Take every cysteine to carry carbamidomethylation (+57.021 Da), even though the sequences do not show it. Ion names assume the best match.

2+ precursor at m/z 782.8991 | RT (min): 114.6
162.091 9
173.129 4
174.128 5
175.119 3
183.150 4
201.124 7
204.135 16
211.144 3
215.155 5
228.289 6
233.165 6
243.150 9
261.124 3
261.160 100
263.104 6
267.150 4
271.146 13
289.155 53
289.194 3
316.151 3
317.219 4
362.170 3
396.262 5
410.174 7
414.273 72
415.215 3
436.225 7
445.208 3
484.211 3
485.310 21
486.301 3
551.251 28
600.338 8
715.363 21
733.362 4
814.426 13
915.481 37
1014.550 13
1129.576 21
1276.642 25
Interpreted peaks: 204.14 y(2) +GK, 317.22 y(3) +L, 414.27 y(4) +P, 485.31 y(5) +A, 600.34 y(6) +D, 715.36 y(7) +D, 814.43 y(8) +V, 915.48 y(9) +T, 1014.55 y(10) +V, 1129.58 y(11) +D, 1276.64 y(12) +F, 289.16 b(2) +(ac)-VF, 436.23 b(3) +F, 551.25 b(4) +D, 396.26 y(4)-H2O, 271.15 b(2)-H2O, 733.36 b(6)-H2O, 261.16 a(2), 173.13 int(VT-CO), 183.15 int(PL-CO), 201.12 int(VT), 211.14 int(PL), 263.10 int(FD), 316.15 int(DVT), 362.17 int(FDV), 410.17 int(FFD)
Candidate: (ac)-VFFDVTVDDAPLGK (prob. 85%); or none of these (prob. 15%)
Modified residues: acetylation on the N-terminus
Elemental formula: C73H109N15O23
Theoretical neutral mass: 1563.7821 Da
Error: +1.0 ppm
Backbone bonds with an ion: 11 of 13
Observed mass: 1563.784 Da
Order not fixed by the main ion series: V1-F2, G13-K14

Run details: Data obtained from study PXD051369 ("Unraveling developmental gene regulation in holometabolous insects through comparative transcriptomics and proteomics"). The sample was sourced from Bombyx mori. The sample: material: whole animal; time: pupa, day 3 post-pupation; stage: pupa. Cleaved with trypsin. MS instrument: Orbitrap Exploris 480 | fragmentation: HCD.